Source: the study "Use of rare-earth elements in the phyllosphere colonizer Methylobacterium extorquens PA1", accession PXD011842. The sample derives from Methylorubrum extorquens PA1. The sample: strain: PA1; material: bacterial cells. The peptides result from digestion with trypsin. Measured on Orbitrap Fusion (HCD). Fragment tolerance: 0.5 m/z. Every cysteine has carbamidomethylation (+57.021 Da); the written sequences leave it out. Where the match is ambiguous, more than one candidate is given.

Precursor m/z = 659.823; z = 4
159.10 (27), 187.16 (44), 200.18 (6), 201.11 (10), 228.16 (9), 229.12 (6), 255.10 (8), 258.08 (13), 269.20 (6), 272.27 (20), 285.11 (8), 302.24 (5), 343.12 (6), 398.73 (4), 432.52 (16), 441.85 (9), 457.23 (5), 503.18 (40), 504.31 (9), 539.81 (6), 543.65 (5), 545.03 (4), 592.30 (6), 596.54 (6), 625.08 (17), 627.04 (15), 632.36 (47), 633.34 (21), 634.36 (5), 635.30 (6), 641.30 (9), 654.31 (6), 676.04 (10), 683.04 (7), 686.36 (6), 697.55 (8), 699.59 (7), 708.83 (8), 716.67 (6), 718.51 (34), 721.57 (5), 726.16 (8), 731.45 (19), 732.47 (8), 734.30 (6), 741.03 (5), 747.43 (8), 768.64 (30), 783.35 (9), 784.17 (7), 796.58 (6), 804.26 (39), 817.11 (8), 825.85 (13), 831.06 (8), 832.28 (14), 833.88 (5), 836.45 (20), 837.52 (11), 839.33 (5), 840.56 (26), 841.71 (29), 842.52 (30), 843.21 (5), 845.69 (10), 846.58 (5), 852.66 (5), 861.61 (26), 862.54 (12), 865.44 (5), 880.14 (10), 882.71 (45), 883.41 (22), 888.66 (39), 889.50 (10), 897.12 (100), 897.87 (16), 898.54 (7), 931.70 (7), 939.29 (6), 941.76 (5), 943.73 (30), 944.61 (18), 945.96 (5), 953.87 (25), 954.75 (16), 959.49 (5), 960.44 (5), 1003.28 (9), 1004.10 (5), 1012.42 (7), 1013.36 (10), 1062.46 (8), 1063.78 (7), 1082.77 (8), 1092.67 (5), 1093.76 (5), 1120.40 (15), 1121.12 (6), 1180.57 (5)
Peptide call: INGLDTHYMYRDVVDIVEACPR
Conf.: 99%
Also possible: -
Chemical formula: C114H178N32O36S2 | Calculated monoisotopic mass: 2635.2523 Da | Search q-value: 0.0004 | From protein: CoA ester lyase (mclA, P71503) | Neutral mass: 2635.263 Da
Fragment ions:
200.18 a2
228.16 b2
272.27 y2
285.11 b3
432.52 y3
503.18 y4
504.31 y4 isotope
632.36 y5
633.34 y5 isotope
683.04 b11++
731.45 y6
732.47 y6 isotope
796.58 y13++
897.12 b15++
943.73 y15++
953.87 b16++
959.49 y8
1003.28 b17++ or y16-H2O++
1120.40 y18++